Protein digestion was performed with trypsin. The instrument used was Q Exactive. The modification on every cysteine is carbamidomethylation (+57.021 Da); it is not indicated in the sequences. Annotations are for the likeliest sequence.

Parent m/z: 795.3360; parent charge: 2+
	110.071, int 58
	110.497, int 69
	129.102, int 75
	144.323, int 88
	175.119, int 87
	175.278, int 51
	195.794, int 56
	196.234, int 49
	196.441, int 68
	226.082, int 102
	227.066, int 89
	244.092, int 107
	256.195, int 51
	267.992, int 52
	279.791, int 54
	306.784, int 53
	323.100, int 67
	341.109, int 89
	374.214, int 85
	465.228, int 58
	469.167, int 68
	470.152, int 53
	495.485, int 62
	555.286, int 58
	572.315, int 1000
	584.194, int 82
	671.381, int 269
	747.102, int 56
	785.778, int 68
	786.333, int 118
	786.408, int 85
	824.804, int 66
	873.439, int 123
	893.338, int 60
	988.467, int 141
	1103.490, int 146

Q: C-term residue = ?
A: Arginine, written R.

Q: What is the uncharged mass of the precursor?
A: Result 1588.657 Da; calc: (m/z − 1.00728) × 2.

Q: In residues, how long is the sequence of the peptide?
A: It has 14 residues.

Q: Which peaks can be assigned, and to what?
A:
y1 +R 175.119
y3 +AQ 374.214
y5 +PT 572.315
y6 +V 671.381
y7 +D 786.408
y8 +S 873.439
y9 +D 988.467
y10 +D 1103.490
b2 +QD 244.092
y5-17 555.286
b2-18 226.082
b2-17 227.066
b3-17 341.109
b4-18 469.167
b4-17 470.152
b5-18 584.194
prec-18^2 786.333

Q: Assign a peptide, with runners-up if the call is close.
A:
- QDNEDDSDVPTAQR, very high, 99%

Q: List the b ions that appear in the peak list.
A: b2.

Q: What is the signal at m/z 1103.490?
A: The signal at m/z 1103.490 is annotated y10: the last 10 residues (DDSDVPTAQR), charge 1+.